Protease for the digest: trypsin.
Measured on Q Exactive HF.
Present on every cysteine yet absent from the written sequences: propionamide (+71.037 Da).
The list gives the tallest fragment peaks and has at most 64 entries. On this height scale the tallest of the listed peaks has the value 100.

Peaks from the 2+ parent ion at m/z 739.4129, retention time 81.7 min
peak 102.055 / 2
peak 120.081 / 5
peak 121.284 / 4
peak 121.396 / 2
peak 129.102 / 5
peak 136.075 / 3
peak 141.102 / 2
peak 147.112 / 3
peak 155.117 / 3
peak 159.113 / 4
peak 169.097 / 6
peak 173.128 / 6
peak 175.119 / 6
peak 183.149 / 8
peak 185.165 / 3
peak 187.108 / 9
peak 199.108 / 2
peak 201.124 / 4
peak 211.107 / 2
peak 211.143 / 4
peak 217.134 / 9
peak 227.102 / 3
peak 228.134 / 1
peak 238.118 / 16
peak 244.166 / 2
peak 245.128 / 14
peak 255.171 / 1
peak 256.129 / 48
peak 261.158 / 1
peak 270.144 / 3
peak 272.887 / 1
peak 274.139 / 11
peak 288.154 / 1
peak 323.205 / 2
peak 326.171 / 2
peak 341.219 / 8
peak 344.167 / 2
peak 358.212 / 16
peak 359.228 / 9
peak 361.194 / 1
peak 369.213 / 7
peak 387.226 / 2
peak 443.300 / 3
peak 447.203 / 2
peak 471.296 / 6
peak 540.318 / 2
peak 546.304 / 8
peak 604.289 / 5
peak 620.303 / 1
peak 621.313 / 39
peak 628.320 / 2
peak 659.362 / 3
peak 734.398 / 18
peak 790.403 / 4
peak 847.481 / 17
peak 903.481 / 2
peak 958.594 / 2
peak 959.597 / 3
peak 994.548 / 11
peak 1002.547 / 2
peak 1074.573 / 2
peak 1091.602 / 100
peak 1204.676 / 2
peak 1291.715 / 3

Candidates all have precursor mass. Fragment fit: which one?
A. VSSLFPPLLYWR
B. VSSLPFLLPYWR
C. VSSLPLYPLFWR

Candidate B. How many b and y ions does each candidate match? 10 for A, 13 for B and 10 for C.

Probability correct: 99%
Fragment annotation: {"y_1": 175.12, "y_2": 361.19, "y_4": 621.31, "y_5": 734.40, "y_6": 847.48, "y_7": 994.55, "y_8": 1091.60, "y_8(2+)": 546.30, "y_9": 1204.68, "y_10": 1291.72, "b_2": 187.11, "b_3": 274.14, "b_4": 387.23, "y_2-NH3": 344.17, "y_4-NH3": 604.29, "y_8-NH3": 1074.57, "b_2-H2O": 169.10, "b_3-H2O": 256.13, "b_4-H2O": 369.21, "a_2": 159.11, "a_4": 359.23, "SL-CO internal": 173.13, "LP-CO internal": 183.15, "SL internal": 201.12, "LP internal": 211.14, "PF-CO internal": 217.13, "PF internal": 245.13, "FL internal": 261.16, "SSL-H2O internal": 270.14, "SSL internal": 288.15, "LPF internal": 358.21, "PYW internal": 447.20, "LPFL internal": 471.30, "imm F": 120.08, "imm Y": 136.08}